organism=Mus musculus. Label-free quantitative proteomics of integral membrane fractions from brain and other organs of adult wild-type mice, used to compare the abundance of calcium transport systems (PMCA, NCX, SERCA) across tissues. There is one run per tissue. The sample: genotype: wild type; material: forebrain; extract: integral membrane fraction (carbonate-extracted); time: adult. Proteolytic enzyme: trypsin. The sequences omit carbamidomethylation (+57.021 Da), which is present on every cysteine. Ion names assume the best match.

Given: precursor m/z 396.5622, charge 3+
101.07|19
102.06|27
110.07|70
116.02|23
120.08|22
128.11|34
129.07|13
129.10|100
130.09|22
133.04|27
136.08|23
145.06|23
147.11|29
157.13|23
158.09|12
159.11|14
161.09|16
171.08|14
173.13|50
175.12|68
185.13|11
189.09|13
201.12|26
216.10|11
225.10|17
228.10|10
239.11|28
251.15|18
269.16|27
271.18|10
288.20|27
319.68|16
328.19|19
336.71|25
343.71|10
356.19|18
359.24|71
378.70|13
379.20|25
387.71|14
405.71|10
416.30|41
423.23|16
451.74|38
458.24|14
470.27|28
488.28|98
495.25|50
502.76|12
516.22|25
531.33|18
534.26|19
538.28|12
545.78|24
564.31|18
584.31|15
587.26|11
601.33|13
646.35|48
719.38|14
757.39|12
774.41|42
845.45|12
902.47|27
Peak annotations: 175.12 -> y1 +R, 288.20 -> y2 +L, 359.24 -> y3 +A, 488.28 -> y4 +E, 129.10 -> b2^2+ +KK, 601.33 -> b5 +TEN, 158.09 -> y1-NH3, 271.18 -> y2-NH3, 470.27 -> y4-H2O, 102.06 -> Imm-E
Rank 1: KKTENVEALR - high
Calculated mass: 1186.6670 Da
Precursor mass error: -1.9 ppm
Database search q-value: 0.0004
Protein match: Cholesterol transporter ABCA5 (Abca5, Q8K448)
Position in protein: 489-498
Species: Mus musculus
Order taken from the database: T3-N5